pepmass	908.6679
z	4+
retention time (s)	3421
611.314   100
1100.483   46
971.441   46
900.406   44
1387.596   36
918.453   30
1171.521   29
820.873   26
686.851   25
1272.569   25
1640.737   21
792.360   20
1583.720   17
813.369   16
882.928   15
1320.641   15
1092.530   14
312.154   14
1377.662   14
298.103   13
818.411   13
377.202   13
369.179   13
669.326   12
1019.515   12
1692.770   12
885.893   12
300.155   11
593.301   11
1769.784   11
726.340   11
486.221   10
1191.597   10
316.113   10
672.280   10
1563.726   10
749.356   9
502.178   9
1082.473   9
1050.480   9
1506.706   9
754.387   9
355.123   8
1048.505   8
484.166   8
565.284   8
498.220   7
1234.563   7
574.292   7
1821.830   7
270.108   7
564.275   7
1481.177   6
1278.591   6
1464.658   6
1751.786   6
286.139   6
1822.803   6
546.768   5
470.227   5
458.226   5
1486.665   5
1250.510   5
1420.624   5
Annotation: y3 377.202; y5 611.314; y6 726.340; y7 813.369; y8 900.406; y9 971.441; y10 1100.483; y11 1171.521; y12 1272.569; y13 1387.596; y14 1486.665; y15 1583.720; y15++ 792.360; y16 1640.737; y16++ 820.873; y17 1769.784; b3 300.155; b5 486.221; b7 672.280; b15 1420.624; y5-H2O 593.301; y10-H2O 1082.473; a5 458.226; internal VEG 286.139; internal EGE-H2O 298.103; internal PVD 312.154; internal EGE 316.113; internal EPAA 369.179
Hits:
- AVEGEGEPAAAHSDVLTEVEGPVDTAEASSDPHTEK (0.99)
PTMs: none; Chemical formula: C151H235N41O63; Precursor error: -0.6 ppm; Protein match: A-kinase anchor protein 8 (Akap8, Q9DBR0); Protein positions: 584-619; Order taken from the database: A1-E3, G4-E5, G6-E7, P8-V15, L16-V19, P32-H33, T34-K36

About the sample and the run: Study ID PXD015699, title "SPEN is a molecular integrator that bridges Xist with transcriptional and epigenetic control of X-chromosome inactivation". Taxon: Mus musculus. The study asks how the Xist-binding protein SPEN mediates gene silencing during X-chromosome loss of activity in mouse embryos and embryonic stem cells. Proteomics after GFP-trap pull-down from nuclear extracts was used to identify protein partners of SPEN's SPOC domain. Sample conditions: material: nuclear extract; extract: GFP-trap immunoprecipitate. Protease for the digest: trypsin. Measured on Q Exactive HF-X (HCD).